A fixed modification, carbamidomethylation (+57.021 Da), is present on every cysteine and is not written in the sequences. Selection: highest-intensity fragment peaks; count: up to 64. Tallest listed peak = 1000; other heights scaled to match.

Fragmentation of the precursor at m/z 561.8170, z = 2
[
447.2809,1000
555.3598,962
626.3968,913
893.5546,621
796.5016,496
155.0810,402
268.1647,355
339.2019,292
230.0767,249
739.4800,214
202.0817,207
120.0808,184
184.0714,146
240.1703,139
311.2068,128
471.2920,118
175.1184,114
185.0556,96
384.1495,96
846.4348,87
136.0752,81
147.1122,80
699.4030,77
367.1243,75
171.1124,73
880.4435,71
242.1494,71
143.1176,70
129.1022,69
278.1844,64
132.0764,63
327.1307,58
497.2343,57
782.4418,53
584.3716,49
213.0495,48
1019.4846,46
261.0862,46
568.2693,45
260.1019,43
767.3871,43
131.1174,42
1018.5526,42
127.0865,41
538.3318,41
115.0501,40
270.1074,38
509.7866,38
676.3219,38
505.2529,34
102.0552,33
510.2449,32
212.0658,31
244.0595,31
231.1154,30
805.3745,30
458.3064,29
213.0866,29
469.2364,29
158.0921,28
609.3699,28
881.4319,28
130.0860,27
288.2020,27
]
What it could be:
1) NDPGIAPGLLR	firm
Elemental formula: C49H83N15O15
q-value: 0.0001
Protein: Peroxidase (AXG93_1847s1520, A0A176VGG8)
Protein's organism: Marchantia polymorpha
Precursor neutral mass: 1121.619 Da
Order not fixed by the main ion series: N1-D2, G8-L9
Peak labels: 127.09 = internal PG-CO, 143.12 = internal GI-CO, 155.08 = internal PG, 158.09 = y(1)-NH3, 171.11 = internal GI, 175.12 = y(1), 202.08 = a(2), 212.07 = b(2)-H2O, 213.05 = b(2)-NH3, 213.09 = internal DP, 230.08 = b(2), 242.15 = internal GIA, 268.16 = internal PGI, 270.11 = internal DPG, 278.18 = y(5)++, 288.20 = y(2), 327.13 = b(3), 339.20 = internal PGIA, 367.12 = b(4)-NH3, 384.15 = b(4), 447.28 = y(9)++, 458.31 = y(4), 469.24 = a(5), 497.23 = b(5), 538.33 = y(5)-NH3, 555.36 = y(5), 568.27 = b(6), 609.37 = y(6)-NH3, 626.40 = y(6), 739.48 = y(7), 796.50 = y(8), 893.55 = y(9)

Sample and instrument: The sample material stems from Marchantia polymorpha. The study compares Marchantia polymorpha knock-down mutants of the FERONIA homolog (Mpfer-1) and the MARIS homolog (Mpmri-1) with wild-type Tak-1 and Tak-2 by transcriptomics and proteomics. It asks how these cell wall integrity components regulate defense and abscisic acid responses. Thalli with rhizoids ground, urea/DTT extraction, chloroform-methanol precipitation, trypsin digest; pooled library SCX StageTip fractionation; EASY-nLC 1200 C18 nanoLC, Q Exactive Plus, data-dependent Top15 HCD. Conditions of this sample: run type: fraction series; material: thallus with rhizoids; pooled conditions: Tak-1, Tak-2, Mpfer-1, Mpmri-1; extract: strong cation exchange fractionation; fraction: SCX fraction 6. The proteins underwent trypsin digestion. Fragmentation: HCD; instrument: Q Exactive Plus.